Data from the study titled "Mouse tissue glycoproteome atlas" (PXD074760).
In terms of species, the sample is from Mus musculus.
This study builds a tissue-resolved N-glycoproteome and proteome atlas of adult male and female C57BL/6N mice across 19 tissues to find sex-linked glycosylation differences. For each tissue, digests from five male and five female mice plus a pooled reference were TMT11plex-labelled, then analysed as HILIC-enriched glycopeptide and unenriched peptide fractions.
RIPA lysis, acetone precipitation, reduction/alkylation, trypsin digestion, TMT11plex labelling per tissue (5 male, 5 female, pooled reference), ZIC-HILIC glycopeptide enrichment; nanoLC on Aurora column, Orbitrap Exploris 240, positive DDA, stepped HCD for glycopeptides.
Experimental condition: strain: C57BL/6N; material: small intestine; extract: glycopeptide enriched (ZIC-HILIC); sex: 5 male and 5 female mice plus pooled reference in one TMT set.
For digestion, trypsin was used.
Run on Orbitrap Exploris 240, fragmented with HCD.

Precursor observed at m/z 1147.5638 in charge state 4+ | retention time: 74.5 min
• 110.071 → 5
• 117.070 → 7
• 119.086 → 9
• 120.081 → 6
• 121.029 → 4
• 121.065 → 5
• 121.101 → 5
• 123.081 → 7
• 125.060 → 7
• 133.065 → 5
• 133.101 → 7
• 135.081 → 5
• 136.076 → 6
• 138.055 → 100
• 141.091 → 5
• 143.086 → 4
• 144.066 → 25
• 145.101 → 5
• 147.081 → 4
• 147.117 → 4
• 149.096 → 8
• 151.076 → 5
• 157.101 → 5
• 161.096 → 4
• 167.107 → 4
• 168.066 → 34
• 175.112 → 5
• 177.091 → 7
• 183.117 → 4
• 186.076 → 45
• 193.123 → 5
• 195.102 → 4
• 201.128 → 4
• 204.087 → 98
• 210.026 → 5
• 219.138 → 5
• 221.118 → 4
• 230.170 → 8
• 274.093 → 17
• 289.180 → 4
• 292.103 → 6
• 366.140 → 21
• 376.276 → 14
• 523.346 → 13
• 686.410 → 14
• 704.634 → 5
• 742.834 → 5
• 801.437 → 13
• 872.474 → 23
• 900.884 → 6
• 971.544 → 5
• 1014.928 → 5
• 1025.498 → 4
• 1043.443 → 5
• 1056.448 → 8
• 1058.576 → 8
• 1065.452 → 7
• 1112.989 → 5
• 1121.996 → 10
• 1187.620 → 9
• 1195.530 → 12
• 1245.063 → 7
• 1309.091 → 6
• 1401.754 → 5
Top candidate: (tmt)-DQGSRHDSEQDNSDNNTIFVQGLGENVTIESVADYFK(tmt)
Probability: 0.99
Molecular formula: C189[13C]8H302N52[15N]2O72
Monoisotopic mass: 4586.1839 Da
Error: +9.2 ppm
Bond coverage: 18 of 36
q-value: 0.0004
Precursor neutral mass: 4586.226 Da
Assigned peaks:
• 110.071 → 5 <imm H>
• 117.070 → 7 <unknown>
• 119.086 → 9 <unknown>
• 120.081 → 6 <imm F>
• 121.029 → 4 <unknown>
• 121.065 → 5 <unknown>
• 121.101 → 5 <unknown>
• 123.081 → 7 <unknown>
• 125.060 → 7 <unknown>
• 133.065 → 5 <unknown>
• 133.101 → 7 <unknown>
• 135.081 → 5 <unknown>
• 136.076 → 6 <imm Y>
• 138.055 → 100 <unknown>
• 141.091 → 5 <unknown>
• 143.086 → 4 <unknown>
• 144.066 → 25 <unknown>
• 145.101 → 5 <unknown>
• 147.081 → 4 <unknown>
• 147.117 → 4 <unknown>
• 149.096 → 8 <unknown>
• 151.076 → 5 <unknown>
• 157.101 → 5 <unknown>
• 161.096 → 4 <unknown>
• 167.107 → 4 <unknown>
• 168.066 → 34 <unknown>
• 175.112 → 5 <unknown>
• 177.091 → 7 <unknown>
• 183.117 → 4 <unknown>
• 186.076 → 45 <unknown>
• 193.123 → 5 <unknown>
• 195.102 → 4 <unknown>
• 201.128 → 4 <unknown>
• 204.087 → 98 <unknown>
• 210.026 → 5 <unknown>
• 219.138 → 5 <unknown>
• 221.118 → 4 <unknown>
• 230.170 → 8 <intact tag>
• 274.093 → 17 <unknown>
• 289.180 → 4 <unknown>
• 292.103 → 6 <unknown>
• 366.140 → 21 <unknown>
• 376.276 → 14 <y(1)>
• 523.346 → 13 <y(2)>
• 686.410 → 14 <y(3)>
• 704.634 → 5 <unknown>
• 742.834 → 5 <b(11)^2>
• 801.437 → 13 <y(4)>
• 872.474 → 23 <y(5)>
• 900.884 → 6 <b(14)^2>
• 971.544 → 5 <y(6)>
• 1014.928 → 5 <b(16)^2>
• 1025.498 → 4 <b(7)>
• 1043.443 → 5 <unknown>
• 1056.448 → 8 <b(17)-H2O^2>
• 1058.576 → 8 <y(7)>
• 1065.452 → 7 <b(17)^2>
• 1112.989 → 5 <b(18)-H2O^2>
• 1121.996 → 10 <b(18)^2>
• 1187.620 → 9 <y(8)>
• 1195.530 → 12 <b(19)^2>
• 1245.063 → 7 <b(20)^2>
• 1309.091 → 6 <b(21)^2>
• 1401.754 → 5 <y(10)>